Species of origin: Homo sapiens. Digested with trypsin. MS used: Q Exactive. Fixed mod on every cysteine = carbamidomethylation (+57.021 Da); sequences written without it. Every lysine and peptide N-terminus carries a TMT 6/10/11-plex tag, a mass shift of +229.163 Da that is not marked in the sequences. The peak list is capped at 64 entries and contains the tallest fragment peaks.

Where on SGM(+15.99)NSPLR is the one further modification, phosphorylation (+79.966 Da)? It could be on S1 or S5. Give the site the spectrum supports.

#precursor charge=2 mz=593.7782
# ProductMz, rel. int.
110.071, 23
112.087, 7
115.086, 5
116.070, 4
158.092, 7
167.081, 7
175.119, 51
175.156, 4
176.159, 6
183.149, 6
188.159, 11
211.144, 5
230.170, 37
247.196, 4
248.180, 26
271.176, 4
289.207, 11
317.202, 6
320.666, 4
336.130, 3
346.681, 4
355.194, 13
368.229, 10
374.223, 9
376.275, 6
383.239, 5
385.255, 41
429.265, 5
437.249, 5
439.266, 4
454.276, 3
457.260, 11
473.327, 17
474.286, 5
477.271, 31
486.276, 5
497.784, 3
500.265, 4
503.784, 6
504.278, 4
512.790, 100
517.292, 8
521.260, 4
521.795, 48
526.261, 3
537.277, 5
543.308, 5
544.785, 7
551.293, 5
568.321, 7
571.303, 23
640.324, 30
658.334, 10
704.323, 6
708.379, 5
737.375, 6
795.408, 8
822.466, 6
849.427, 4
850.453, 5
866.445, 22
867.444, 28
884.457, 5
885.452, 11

The modified residue is S5: SGM(+15.99)NS(+79.97)PLR. Take b1 at 317.202, b2 at 374.223 and b3 at 521.260: this evidence fits S5 and not S1.

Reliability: 99%
Matched peaks: imm(R-NH3) at 112.087, y1-NH3 at 158.092, y1 at 175.119, tag ion at 230.170, y2-NH3 at 271.176, a1 at 289.207, b1 at 317.202, y3-NH3 at 368.229, b2 at 374.223, y3 at 385.255, y4-H3PO4 at 454.276, b3-CH4SO at 457.260, b3 at 521.260, p-H3PO4++ at 544.785, y5-H3PO4 at 568.321, b4-CH4SO at 571.303, b5-H3PO4 at 704.323